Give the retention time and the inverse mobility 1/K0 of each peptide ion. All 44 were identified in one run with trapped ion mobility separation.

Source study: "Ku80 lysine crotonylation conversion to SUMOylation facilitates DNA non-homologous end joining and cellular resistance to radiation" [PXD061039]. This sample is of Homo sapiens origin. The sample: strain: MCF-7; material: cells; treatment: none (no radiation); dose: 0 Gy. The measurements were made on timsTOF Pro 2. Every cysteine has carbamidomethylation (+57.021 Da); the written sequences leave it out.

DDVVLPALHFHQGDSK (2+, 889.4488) RT 37.3 min; 1/K0 = 1.144
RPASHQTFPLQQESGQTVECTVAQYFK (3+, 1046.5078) RT 55.2 min; 1/K0 = 1.062
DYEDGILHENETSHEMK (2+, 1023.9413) RT 20.9 min; 1/K0 = 1.135
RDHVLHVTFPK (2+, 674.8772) RT 12.2 min; 1/K0 = 0.997
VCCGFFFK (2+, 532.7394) RT 38.2 min; 1/K0 = 0.878
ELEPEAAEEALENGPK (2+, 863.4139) RT 43.0 min; 1/K0 = 1.085
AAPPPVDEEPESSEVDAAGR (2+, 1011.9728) RT 23.9 min; 1/K0 = 1.154
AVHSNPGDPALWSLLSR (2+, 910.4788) RT 55.4 min; 1/K0 = 1.129
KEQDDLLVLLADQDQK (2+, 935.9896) RT 54.6 min; 1/K0 = 1.145
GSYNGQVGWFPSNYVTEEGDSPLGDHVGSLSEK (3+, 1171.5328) RT 64.5 min; 1/K0 = 1.085
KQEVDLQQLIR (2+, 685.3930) RT 34.1 min; 1/K0 = 0.981
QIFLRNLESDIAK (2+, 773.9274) RT 47.6 min; 1/K0 = 1.053
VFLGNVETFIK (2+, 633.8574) RT 60.5 min; 1/K0 = 0.992
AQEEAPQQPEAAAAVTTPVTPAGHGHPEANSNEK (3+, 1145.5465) RT 19.5 min; 1/K0 = 1.076
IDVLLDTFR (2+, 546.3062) RT 56.8 min; 1/K0 = 0.893
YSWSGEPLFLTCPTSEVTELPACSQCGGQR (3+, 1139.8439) RT 75.0 min; 1/K0 = 1.077
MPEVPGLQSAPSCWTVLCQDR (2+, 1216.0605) RT 69.0 min; 1/K0 = 1.281
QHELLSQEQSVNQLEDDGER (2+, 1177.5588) RT 27.6 min; 1/K0 = 1.249
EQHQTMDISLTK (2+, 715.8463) RT 16.5 min; 1/K0 = 1.009
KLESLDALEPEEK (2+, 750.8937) RT 27.1 min; 1/K0 = 1.043
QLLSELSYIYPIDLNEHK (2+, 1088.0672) RT 73.8 min; 1/K0 = 1.304
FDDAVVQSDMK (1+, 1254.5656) RT 23.8 min; 1/K0 = 1.294
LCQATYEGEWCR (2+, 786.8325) RT 23.6 min; 1/K0 = 1.040
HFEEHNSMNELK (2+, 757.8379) RT 6.8 min; 1/K0 = 1.036
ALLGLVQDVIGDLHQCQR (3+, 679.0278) RT 78.9 min; 1/K0 = 0.949
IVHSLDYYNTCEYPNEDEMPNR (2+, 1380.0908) RT 35.9 min; 1/K0 = 1.328
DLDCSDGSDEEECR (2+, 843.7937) RT 8.3 min; 1/K0 = 1.027
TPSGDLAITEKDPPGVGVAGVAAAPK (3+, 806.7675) RT 40.5 min; 1/K0 = 1.123
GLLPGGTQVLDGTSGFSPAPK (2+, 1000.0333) RT 58.8 min; 1/K0 = 1.171
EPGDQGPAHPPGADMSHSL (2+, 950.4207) RT 21.5 min; 1/K0 = 1.118
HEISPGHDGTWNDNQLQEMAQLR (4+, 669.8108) RT 40.6 min; 1/K0 = 0.940
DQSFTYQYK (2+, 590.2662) RT 18.8 min; 1/K0 = 0.903
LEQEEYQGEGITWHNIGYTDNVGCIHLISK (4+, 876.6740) RT 57.3 min; 1/K0 = 1.082
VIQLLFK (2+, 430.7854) RT 45.8 min; 1/K0 = 0.777
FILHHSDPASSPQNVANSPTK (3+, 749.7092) RT 14.6 min; 1/K0 = 0.920
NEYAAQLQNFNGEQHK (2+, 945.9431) RT 19.6 min; 1/K0 = 1.152
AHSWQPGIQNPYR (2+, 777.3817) RT 20.7 min; 1/K0 = 1.033
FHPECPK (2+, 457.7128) RT 0.3 min; 1/K0 = 0.852
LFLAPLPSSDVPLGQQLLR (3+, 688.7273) RT 80.7 min; 1/K0 = 0.910
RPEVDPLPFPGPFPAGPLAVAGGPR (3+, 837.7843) RT 76.7 min; 1/K0 = 0.949
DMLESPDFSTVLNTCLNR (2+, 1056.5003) RT 73.2 min; 1/K0 = 1.210
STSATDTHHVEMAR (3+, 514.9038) RT 4.0 min; 1/K0 = 0.857
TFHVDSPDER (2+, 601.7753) RT 8.9 min; 1/K0 = 0.927
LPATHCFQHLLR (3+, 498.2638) RT 23.6 min; 1/K0 = 0.823